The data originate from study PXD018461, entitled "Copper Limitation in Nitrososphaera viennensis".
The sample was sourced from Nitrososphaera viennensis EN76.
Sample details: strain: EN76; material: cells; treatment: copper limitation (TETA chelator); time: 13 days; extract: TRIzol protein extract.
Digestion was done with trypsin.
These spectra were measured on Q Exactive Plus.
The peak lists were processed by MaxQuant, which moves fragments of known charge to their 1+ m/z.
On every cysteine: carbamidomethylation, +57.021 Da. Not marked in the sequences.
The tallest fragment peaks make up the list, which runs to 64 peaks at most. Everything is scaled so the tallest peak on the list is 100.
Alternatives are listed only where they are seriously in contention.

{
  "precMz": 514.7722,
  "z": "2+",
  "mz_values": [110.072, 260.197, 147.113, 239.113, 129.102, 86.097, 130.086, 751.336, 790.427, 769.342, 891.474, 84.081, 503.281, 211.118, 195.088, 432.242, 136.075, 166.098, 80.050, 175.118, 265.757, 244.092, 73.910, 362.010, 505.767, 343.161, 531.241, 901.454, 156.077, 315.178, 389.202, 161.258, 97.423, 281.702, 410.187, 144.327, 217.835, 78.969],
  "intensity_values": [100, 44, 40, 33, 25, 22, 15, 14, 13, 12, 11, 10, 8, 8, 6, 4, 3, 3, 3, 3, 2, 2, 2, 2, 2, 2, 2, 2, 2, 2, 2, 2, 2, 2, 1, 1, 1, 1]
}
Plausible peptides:
- HTSTVAGDIK [high]
Mods: none | Formula: C43H73N13O16 | Monoisotopic mass: 1027.5298 Da | Error: +0.0 ppm | Cleavages seen: 6 of 9 | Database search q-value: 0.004 | From protein: Uncharacterized protein (NVIE_014340, A0A060HK50) | Residues: 31-40 | Precursor neutral mass: 1027.530 Da | Order not fixed by the main ion series: S3-V5, G7-D8
Fragment assignments: 84.08 (K-NH3 immonium), 86.10 (L/I immonium), 110.07 (H immonium), 129.10 (y1-H2O), 130.09 (y1-NH3), 147.11 (y1), 211.12 (a2), 239.11 (b2), 244.09 (internal AGD), 260.20 (y2), 343.16 (internal VAGD), 389.20 (internal TSTV), 432.24 (y4), 503.28 (y5), 505.77 (p-H2O 2+), 751.34 (b8-H2O), 769.34 (b8), 790.43 (y8), 891.47 (y9)